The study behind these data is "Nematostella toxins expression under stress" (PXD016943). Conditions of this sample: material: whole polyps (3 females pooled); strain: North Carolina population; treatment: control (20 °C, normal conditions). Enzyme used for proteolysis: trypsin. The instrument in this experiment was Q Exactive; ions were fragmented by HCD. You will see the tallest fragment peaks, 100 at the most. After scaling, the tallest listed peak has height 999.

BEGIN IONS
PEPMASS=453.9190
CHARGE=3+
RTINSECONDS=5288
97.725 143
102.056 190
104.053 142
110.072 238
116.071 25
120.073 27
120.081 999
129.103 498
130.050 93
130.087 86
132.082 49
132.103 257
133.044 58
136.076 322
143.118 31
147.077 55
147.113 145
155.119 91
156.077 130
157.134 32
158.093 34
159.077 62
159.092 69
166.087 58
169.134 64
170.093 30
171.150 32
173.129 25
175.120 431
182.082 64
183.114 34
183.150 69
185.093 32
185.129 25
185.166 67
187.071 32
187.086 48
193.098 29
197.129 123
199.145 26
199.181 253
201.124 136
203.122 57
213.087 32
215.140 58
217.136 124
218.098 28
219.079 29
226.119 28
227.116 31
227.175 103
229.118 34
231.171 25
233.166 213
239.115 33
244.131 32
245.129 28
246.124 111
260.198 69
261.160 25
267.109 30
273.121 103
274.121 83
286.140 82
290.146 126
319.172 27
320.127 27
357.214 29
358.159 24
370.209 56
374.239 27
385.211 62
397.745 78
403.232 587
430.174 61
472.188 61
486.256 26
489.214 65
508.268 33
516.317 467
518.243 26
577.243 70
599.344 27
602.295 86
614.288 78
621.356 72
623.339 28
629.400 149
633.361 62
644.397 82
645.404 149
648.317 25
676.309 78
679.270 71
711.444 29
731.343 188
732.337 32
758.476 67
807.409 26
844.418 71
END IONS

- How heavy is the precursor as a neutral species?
  Neutral mass: 1358.735 Da; formula: (m/z − 1.00728) × 3.

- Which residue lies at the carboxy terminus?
  Residue: arginine (R).

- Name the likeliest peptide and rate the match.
  NMKDIEIIIDR (prob. 99%)

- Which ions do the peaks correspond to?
  Imm-E: 102.056
Imm-M: 104.053
y1-NH3: 158.093
y1: 175.120
a2: 218.098
y2-NH3: 273.121
y2: 290.146
internal KDI: 357.214
internal DIE: 358.159
y3: 403.232
b4-NH3: 472.188
internal KDIE: 486.256
b4: 489.214
y4: 516.317
b5: 602.295
y5: 629.400
b6: 731.343
b7: 844.418